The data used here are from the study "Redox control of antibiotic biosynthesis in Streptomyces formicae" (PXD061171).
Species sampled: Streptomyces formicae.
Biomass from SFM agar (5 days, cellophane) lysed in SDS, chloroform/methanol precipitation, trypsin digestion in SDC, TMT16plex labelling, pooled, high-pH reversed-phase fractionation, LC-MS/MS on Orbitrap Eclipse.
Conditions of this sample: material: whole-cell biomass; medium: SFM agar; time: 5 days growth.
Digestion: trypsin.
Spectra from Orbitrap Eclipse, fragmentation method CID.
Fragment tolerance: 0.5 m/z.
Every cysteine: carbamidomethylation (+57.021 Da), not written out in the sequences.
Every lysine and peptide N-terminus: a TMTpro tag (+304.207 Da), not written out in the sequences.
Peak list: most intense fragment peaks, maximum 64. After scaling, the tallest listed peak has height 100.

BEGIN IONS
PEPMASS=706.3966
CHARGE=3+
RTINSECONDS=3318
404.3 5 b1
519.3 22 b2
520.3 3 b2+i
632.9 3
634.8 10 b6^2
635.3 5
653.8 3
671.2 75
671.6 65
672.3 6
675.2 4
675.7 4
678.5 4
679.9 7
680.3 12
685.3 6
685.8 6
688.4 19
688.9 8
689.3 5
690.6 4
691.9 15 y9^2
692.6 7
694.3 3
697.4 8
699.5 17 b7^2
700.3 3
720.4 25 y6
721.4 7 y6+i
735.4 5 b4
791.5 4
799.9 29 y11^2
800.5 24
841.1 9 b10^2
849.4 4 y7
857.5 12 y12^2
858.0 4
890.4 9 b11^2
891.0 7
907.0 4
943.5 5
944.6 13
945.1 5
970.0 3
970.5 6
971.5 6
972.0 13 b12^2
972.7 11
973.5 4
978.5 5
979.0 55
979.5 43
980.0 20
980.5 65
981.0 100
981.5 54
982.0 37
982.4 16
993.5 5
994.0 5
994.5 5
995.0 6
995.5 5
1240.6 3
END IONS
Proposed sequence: VDSETKEPSVVYR
Conf.: highly likely
Calculated mass: 2116.1661 Da; Share of listed intensity explained: 19%; Backbone bonds with an ion: 8 of 12; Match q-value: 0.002